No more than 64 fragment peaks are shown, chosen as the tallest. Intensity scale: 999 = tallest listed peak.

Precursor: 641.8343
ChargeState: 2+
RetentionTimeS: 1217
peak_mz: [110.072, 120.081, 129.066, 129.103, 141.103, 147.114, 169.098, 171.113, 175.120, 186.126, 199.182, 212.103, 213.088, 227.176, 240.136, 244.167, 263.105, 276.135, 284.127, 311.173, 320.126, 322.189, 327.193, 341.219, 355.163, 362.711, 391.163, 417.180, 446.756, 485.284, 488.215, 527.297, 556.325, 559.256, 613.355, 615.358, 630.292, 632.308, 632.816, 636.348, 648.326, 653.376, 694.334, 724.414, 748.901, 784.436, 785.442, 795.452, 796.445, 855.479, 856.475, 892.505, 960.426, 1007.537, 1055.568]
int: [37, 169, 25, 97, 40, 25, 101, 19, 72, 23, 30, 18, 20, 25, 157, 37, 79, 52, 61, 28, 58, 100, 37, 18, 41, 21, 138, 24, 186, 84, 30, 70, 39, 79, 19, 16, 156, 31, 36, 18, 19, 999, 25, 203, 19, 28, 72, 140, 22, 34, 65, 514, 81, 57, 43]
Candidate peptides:
  AGFDPAAPAPAAAR - 99%
Modifications: none | Molecular formula: C57H87N17O17 | Calculated monoisotopic mass: 1281.6466 Da | Matched intensity: 78% | Protein: DNA 3'-5' helicase (C3Y92_04910, A0A4P6HHW3) | Location: 923-936 | Stretches of unproven order: A1-G2, P10-A13
Explained peaks: 120.081 is immonium F; 129.066 is b2; 141.103 is PA-CO internal; 169.098 is PA internal; 175.120 is y1; 213.088 is DP internal; 240.136 is PAA internal; 263.105 is FD internal; 276.135 is b3; 284.127 is DPA internal; 311.173 is AAPA internal; 320.126 is GFD internal; 327.193 is y7(2+); 355.163 is DPAA internal; 362.711 is y8(2+); 391.163 is b4; 417.180 is GFDP internal; 446.756 is y10(2+); 485.284 is y5; 488.215 is b5; 556.325 is y6; 559.256 is b6; 630.292 is b7; 636.348 is y7-NH3; 653.376 is y7; 724.414 is y8; 795.452 is y9; 892.505 is y10; 1007.537 is y11

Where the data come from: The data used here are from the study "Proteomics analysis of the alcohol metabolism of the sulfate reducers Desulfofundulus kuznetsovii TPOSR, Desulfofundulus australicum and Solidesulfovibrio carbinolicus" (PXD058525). Experimental condition: material: cells; genotype: wild type; treatment: electron donor: methanol; dose: 20 mM; medium: sulfate basal medium with cobalt and vitamin B12; time: mid-exponential phase. The sample was digested using trypsin. Instrument = Orbitrap Exploris 480; fragmentation = HCD.